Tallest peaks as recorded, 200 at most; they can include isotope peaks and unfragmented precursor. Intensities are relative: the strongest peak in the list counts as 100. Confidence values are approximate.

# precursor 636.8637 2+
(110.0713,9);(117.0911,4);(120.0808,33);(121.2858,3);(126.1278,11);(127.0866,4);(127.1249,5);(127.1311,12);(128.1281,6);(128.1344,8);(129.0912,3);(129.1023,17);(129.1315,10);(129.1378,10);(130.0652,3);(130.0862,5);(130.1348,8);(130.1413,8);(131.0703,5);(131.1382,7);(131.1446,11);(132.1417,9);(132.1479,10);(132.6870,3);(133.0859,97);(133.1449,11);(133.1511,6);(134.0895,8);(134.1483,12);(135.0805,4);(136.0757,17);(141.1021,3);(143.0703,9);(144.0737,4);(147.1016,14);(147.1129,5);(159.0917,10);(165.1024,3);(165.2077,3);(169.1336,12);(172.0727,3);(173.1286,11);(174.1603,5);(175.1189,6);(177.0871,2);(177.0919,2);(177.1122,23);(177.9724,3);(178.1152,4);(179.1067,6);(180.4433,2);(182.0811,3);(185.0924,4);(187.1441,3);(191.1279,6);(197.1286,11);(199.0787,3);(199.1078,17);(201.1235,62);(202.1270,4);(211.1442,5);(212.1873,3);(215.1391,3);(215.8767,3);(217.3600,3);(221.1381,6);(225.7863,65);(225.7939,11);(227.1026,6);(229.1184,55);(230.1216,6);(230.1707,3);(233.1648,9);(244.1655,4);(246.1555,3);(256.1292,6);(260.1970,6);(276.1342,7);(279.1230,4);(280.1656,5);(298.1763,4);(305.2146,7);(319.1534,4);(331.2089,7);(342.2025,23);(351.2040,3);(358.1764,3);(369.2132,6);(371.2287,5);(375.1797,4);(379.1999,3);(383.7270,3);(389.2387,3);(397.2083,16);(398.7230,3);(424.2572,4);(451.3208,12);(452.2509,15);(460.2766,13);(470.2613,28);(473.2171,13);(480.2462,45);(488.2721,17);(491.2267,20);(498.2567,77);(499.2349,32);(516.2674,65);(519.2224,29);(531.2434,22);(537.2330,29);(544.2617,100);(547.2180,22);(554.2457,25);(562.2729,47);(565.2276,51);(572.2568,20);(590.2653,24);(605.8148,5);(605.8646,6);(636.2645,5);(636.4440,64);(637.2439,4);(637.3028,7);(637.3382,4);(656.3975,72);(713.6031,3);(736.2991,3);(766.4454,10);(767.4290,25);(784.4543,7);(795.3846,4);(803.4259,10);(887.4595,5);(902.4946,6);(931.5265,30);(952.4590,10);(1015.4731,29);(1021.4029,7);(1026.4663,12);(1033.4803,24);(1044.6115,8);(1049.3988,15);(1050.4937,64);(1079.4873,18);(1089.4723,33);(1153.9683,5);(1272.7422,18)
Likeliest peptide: DLLFQPVAELK
Estimated probability: 99%
Chemical formula: C60H97N13O17 | Monoisotopic mass: 1271.7125 Da | Mass error: +0.2 ppm | Explained intensity: 18% | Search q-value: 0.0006 | Protein: ATP-dependent 6-phosphofructokinase, platelet type (Pfkp, Q9WUA3) | Protein's organism: Mus musculus | Measured neutral mass: 1271.713 Da | Order not shown by the fragments: D1-L2, P6-V7
Annotation: 120.08 imm(F), 129.10 y1-H2O, 130.09 y1-NH3, 147.11 y1, 201.12 a2, 202.13 a2 isotope, 229.12 b2, 230.12 b2 isotope, 260.20 y2, 342.20 b3, 371.23 y3-H2O, 383.73 y7-H2O(2+), 389.24 y3, 460.28 y4, 656.40 y6, 766.45 y7-H2O, 767.43 y7-NH3, 784.45 y7, 931.53 y8, 1044.61 y9

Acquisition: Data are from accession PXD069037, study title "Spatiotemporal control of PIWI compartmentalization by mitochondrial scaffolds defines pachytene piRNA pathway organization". Source species: Mus musculus. Sample details: material: testis; genotype: wild type; time: adult; extract: immunoprecipitate. Digestion of the proteins employed trypsin. Data acquired on Q Exactive. Fragments with a clear isotope pattern were recalculated as singly charged ions.